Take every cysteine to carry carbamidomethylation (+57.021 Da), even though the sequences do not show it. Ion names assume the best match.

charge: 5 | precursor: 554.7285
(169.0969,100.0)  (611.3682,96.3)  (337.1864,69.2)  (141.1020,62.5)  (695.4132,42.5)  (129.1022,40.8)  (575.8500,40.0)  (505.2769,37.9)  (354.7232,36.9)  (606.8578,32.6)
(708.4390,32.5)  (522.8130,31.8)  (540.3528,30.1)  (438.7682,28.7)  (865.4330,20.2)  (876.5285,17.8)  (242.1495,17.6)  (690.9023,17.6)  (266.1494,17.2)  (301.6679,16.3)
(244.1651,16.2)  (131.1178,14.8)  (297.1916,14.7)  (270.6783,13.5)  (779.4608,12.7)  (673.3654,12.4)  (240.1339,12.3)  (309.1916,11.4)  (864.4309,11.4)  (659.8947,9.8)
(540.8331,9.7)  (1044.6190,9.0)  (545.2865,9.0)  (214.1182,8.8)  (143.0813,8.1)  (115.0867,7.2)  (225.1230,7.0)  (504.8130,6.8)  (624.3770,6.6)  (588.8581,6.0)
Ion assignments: 244.1651 -> y2, 540.3528 -> y5, 270.6783 -> y5^2, 708.4390 -> y7, 354.7232 -> y7^2, 876.5285 -> y9, 438.7682 -> y9^2, 1044.6190 -> y11, 522.8130 -> y11^2, 606.8578 -> y13^2, 690.9023 -> y15^2, 504.8130 -> b10^2, 575.8500 -> b12^2, 611.3682 -> b13^2, 659.8947 -> b14^2, 695.4132 -> b15^2, 779.4608 -> b17^2, 129.1022 -> y1-18, 115.0867 -> int AA-28, 141.1020 -> int AP-28, 143.0813 -> int AA, 169.0969 -> int AP, 214.1182 -> int AAA, 240.1339 -> int AAP, 242.1495 -> int VAA, 266.1494 -> int PAP, 297.1916 -> int PAK, 337.1864 -> int APAP, 505.2769 -> int PAPAPA
Proposed peptide: KDVKKPVAAAAAAPAPAPAPAPAPAPAKPK
Confidence in the match: strong
Mods: none | Elemental formula: C128H213N35O33 | Precursor error: -0.1 ppm | Organism: Homo sapiens | Observed mass: 2768.606 Da | Residues whose order the peaks leave open: K1-A10, P16-A17, P18-A19, P20-A21, P22-A23, P24-A25, P26-K28, P29-K30

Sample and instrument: This sample is of Homo sapiens origin. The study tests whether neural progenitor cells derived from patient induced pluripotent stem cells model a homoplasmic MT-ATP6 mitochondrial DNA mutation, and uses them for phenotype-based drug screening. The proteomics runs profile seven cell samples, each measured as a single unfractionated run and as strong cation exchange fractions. Protease: trypsin. The technique used to fragment the peptides was HCD.